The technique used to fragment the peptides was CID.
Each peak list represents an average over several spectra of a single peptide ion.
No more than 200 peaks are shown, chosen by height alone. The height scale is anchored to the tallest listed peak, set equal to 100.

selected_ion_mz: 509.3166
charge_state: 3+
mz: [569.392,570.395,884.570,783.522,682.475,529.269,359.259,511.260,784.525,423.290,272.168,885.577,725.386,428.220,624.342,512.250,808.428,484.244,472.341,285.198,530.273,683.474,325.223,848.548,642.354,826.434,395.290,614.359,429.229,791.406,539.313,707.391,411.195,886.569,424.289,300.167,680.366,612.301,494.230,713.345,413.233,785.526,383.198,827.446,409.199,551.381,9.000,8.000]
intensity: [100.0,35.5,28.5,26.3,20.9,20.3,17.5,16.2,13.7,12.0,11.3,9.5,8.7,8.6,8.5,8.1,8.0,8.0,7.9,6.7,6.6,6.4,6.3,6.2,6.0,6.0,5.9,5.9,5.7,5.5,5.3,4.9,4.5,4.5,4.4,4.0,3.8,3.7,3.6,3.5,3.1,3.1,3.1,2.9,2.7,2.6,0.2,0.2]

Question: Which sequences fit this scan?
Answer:
  WLQTITTLPILVK (99%)

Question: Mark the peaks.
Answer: 272.17 a2, 285.20 y5++, 300.17 b2, 359.26 y3, 411.20 b3-NH3, 413.23 int(TTLP), 423.29 int(PILV), 424.29 int(PILV) iso1, 428.22 b3, 472.34 y4, 511.26 b4-H2O, 529.27 b4, 530.27 b4 iso1, 569.39 y5, 570.40 y5 iso1, 614.36 a5, 624.34 b5-H2O, 642.35 b5, 682.48 y6, 683.47 y6 iso1, 725.39 b6-H2O, 783.52 y7, 784.53 y7 iso1, 785.53 y7 iso2, 826.43 b7-H2O, 827.45 b7-H2O iso1, 884.57 y8, 885.58 y8 iso1, 886.57 y8 iso2